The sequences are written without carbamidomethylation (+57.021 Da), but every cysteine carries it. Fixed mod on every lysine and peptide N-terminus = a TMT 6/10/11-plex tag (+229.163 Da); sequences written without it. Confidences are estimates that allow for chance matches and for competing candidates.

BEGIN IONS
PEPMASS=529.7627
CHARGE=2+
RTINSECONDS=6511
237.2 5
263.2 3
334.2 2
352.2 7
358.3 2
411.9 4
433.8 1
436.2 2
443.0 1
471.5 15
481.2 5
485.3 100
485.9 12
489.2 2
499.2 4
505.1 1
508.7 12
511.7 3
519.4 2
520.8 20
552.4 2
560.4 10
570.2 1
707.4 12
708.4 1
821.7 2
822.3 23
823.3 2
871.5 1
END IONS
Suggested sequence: QMAFDFA
Posterior probability: 0.99
Runners-up: -
Formula: C46[13C]4H72N9[15N]O13S | Calculated monoisotopic mass: 1057.5106 Da | Error: +0.3 ppm | Matched intensity: 35% | Bonds covered: 3 of 6 | Protein match: Clathrin coat assembly protein AP180 (Snap91, Q61548) | Protein positions: 140-146 | Protein's organism: Mus musculus | Observed mass: 1057.511 Da | Cleavage: one end was not made by the enzyme | Order not shown by the fragments: Q1-A3, F6-A7
Interpreted peaks:
237.2,y_2
352.2,y_3
481.2,y_4-H2O
499.2,y_4
520.8,parent-H2O^2+
560.4,b_3
707.4,b_4
708.4,b_4 iso1
822.3,b_5
823.3,b_5 iso1

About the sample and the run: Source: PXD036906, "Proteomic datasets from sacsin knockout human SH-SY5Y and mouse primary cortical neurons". The sample derives from Mus musculus. Cleavage enzyme: trypsin. Fragment ions were generated by CID. Fragment m/z values are accurate only to about 0.5.